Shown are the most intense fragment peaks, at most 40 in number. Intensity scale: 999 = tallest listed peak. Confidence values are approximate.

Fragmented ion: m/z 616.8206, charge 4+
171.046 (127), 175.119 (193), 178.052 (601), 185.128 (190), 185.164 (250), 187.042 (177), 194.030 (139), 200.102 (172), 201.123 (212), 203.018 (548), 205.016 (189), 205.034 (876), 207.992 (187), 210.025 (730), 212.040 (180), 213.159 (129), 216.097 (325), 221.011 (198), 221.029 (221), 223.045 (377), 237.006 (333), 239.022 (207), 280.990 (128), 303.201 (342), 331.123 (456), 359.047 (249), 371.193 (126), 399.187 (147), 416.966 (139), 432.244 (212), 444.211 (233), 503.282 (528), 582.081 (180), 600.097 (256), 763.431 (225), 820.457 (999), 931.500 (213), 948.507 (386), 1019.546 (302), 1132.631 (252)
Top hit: TNDLAGDGTTTSVVLAQGFIAEGVK
Confidence in the match: 0.90
Not ruled out: none close
Modifications: none | Calculated monoisotopic mass: 2463.2493 Da | Mass error: +1.6 ppm | Matched intensity: 37% | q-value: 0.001 | Order not shown by the fragments: T1-N2, A5-V14, F19-I20, G23-K25
Peak labels: {"303.20": "y(3) +GVK", "432.24": "y(4) +E", "503.28": "y(5) +A", "763.43": "y(7) +FI", "820.46": "y(8) +G", "948.51": "y(9) +Q", "1019.55": "y(10) +A", "1132.63": "y(11) +L", "216.10": "b(2) +TN", "331.12": "b(3) +D", "444.21": "b(4) +L", "371.19": "IAEG internal"}

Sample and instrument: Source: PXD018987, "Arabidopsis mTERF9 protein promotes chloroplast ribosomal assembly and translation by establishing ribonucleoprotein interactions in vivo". Taxonomy: Arabidopsis thaliana. The proteins had been digested by trypsin. Acquisition instrument: Q Exactive.